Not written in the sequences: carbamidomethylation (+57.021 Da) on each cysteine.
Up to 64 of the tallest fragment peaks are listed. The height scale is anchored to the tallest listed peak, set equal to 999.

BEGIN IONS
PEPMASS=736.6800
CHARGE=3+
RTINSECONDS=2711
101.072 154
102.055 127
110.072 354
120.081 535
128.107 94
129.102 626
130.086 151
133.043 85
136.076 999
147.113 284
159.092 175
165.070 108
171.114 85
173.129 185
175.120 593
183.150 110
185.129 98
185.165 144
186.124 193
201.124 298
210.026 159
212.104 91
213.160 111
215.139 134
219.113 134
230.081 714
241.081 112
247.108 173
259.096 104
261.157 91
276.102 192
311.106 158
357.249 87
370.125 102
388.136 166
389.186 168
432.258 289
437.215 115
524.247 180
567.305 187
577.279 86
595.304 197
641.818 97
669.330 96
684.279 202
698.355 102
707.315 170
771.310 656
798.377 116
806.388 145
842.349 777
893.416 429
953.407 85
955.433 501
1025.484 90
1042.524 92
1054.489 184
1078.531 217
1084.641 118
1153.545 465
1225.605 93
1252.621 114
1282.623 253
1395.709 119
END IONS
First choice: VTWAHPEFGQVLASCSFDR picked at isotope +1 (90%)
PTMs: only the fixed ones
Chemical formula: C99H143N27O29S
Calculated monoisotopic mass: 2206.0266 Da
Matched intensity: 47%
Organism: Homo sapiens
Order taken from the database: V1-T2, W3-H5, P6-G9, F17-D18
Ions assigned:
* 842.349 = y7+
* 771.310 = y6+
* 175.120 = y1+
* 120.081 = F immonium
* 955.433 = y8+
* 1153.545 = b10+
* 110.072 = H immonium
* 201.124 = b2+
* 684.279 = y5+
* 595.304 = b5+
* 567.305 = a5+
* 173.129 = a2+
* 1054.489 = y9+
* 524.247 = y4+
* 159.092 = W immonium
* 101.072 = Q immonium
* 185.165 = VL-CO internal
* 219.113 = y3++
* 102.055 = E immonium
* 437.215 = y3+
* 1252.621 = b11+
* 213.160 = VL internal
* 185.129 = LA internal
* 1025.484 = b9+
* 577.279 = b10++
* 133.043 = C(cam) immonium

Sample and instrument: Source species: Homo sapiens. Experimental condition: material: ejaculated spermatozoa. The proteins underwent trypsin digestion. Fragmented using HCD.